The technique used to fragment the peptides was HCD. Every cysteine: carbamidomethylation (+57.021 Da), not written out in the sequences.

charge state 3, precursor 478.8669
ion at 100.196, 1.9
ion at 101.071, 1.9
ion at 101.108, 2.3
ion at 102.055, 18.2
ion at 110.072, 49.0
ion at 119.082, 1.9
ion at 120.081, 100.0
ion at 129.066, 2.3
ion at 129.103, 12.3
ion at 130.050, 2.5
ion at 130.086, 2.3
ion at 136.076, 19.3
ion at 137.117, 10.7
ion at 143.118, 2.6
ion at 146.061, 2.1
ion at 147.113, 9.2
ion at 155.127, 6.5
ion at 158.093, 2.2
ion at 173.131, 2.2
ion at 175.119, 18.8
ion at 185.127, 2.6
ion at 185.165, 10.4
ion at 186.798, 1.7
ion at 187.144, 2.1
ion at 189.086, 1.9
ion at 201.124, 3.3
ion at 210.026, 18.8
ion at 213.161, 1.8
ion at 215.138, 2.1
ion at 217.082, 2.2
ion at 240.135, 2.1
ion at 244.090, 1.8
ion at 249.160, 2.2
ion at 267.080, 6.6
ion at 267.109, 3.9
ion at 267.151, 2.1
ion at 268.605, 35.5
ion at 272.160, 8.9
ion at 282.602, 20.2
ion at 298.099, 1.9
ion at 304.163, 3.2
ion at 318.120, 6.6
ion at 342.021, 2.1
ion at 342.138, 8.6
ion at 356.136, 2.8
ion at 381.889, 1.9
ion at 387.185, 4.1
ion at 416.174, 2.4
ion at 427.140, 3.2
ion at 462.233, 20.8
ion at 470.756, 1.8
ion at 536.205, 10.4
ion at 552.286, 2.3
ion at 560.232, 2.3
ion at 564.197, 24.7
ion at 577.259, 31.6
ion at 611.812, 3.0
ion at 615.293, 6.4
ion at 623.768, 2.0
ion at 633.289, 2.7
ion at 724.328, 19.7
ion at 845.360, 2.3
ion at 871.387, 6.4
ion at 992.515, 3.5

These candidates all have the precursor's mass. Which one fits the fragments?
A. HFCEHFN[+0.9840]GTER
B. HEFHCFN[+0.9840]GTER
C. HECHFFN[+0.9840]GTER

The answer is C.

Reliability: high
Annotated peaks: imm E at 102.055, imm H at 110.072, imm F at 120.081, y(1)-NH3 at 158.093, y(1) at 175.119, b(2) at 267.109, b(4)++ at 282.602, internal CH at 298.099, y(2) at 304.163, b(5)++ at 356.136, b(3) at 427.140, y(4) at 462.233, a(4) at 536.205, y(5)-NH3 at 560.232, b(4) at 564.197, y(5) at 577.259, y(6) at 724.328, y(7) at 871.387